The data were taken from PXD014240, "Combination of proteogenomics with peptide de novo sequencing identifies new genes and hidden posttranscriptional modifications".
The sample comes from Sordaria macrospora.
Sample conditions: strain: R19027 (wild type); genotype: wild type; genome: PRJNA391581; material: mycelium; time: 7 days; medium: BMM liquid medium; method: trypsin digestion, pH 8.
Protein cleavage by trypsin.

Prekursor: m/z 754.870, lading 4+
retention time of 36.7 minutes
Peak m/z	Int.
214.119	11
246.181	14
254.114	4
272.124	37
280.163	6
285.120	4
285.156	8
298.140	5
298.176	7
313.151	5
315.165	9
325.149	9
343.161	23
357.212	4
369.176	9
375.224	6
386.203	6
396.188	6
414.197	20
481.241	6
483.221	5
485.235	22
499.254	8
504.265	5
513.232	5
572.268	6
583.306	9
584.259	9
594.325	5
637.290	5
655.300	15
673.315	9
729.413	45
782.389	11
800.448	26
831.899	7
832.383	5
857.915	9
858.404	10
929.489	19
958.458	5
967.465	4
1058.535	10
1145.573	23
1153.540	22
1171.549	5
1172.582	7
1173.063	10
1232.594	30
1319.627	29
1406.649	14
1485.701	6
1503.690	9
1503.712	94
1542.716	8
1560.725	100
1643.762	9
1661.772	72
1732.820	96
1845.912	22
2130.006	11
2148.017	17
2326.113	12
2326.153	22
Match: AEAAAASTPVTNSLATGPSSSSEEAPKEEVK, 0.99
Theoretical neutral mass: 3015.4520 Da; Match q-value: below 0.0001; Protein match: Altered inheritance of mitochondria protein 21 (SMACR_03393, A0A8S8ZTY2); Position in protein: 1059-1089; Species: Sordaria macrospora
Peak annotations: AAA internal 214.119, y2 246.181, b3-H2O 254.114, b3 272.124, TPV-H2O internal 280.163, AAAA internal 285.156, EAP internal 298.140, TPV internal 298.176, a4 315.165, b4-H2O 325.149, b4 343.161, y3-H2O 357.212, y3 375.224, a5 386.203, b5-H2O 396.188, b5 414.197, b6 485.235, PVTNS internal 499.254, y4 504.265, b7 572.268, PKEEV internal 583.306, b8-H2O 655.300, b8 673.315, y6 729.413, y7 800.448, y17-H2O++ 857.915, y17-NH3++ 858.404, y8 929.489, y19-NH3++ 958.458, y9 1058.535, y10 1145.573, b13-H2O 1153.540, b13 1171.549, y23++ 1172.582, y11 1232.594, y12 1319.627, y13 1406.649, y14-H2O 1485.701, y14 1503.712, y15-H2O 1542.716, y15 1560.725, y16-H2O 1643.762, y16 1661.772, y17 1732.820, y18 1845.912, y21-H2O 2130.006, y21 2148.017, y23-H2O 2326.153